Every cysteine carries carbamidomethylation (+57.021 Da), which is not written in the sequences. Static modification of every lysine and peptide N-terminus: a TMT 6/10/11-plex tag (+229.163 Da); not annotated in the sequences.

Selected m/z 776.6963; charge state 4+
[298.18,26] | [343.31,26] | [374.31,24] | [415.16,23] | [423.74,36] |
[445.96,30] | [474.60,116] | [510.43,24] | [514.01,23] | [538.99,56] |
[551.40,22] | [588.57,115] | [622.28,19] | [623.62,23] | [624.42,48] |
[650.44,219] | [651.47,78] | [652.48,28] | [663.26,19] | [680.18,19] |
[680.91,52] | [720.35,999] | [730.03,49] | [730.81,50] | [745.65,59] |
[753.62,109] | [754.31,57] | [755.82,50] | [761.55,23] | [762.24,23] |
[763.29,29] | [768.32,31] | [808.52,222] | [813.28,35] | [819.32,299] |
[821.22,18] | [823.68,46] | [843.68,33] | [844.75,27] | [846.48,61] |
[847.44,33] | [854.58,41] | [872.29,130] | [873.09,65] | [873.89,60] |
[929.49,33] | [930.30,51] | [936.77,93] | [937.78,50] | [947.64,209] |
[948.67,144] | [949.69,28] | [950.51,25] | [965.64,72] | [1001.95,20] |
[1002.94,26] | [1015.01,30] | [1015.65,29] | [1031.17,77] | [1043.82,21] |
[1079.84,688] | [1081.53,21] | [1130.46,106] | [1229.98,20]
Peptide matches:
- LPPLPVTPGMEGAGVVIAVGEGVSDRK | 99%
Modified residues: only the fixed ones; Chemical formula: C133[13C]8H237N33[15N]2O40S; Calculated monoisotopic mass: 3102.7517 Da; Error: +1.4 ppm; Protein match: Synaptic vesicle membrane protein VAT-1 homolog (VAT1, Q99536); Protein positions: 103-129; Species: Homo sapiens; Precursor neutral mass: 3102.756 Da; Stretches of unproven order: P2-L4, P5-V6, P8-M10, A13-A18, V19-K27
Identified fragments:
343.31: b1
474.60: b7++
588.57: y9++
650.44: b4
651.47: b4 iso1
753.62: y21+++
843.68: y15++
846.48: b6
847.44: b6 iso1
872.29: y16++
936.77: y17++
947.64: b7
948.67: b7 iso1

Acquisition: Species: Homo sapiens. Lysates reduced (TCEP), alkylated (iodoacetamide), SP3 on-bead Lys-C/trypsin digestion, TMT labelling, pooling, high-pH reversed-phase fractionation into 24 fractions; LC-MS/MS with FAIMS on Orbitrap Fusion. The sample: material: cell line lysate. For digestion, trypsin was used. Instrument used: Orbitrap Fusion. Fragmentation used: CID. The fragment scans are low resolution (about ±0.5 m/z).